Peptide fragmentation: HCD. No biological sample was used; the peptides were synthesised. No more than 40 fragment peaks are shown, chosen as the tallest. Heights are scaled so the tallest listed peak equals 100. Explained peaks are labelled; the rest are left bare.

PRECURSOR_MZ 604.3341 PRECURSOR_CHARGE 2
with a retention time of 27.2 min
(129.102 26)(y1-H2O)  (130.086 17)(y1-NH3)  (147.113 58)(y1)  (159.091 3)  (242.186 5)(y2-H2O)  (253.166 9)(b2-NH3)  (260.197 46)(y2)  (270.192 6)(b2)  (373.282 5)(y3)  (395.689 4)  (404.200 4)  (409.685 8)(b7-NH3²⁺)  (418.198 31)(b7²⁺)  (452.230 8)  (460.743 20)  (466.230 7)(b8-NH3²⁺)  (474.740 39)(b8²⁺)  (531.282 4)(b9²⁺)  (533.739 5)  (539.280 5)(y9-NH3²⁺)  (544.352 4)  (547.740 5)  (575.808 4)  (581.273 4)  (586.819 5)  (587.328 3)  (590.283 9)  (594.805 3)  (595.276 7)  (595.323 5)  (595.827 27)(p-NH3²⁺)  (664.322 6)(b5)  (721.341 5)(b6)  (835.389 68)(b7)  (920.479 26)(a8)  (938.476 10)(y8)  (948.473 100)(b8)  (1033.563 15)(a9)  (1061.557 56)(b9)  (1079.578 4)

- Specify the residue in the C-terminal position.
  K (lysine).

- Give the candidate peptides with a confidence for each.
  LRYC[Carbamidomethyl]AGNIIK
P(correct): 0.99

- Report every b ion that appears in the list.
  b2, b5, b6, b7, b8 and b9.

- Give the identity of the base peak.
  The signal at m/z 948.473 is annotated b8: the first 8 residues (LRYCAGNI), charge 1+.

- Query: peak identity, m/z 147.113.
  The peak at m/z 147.113 is assigned to y1, which represents the last residue (K), charge 1+.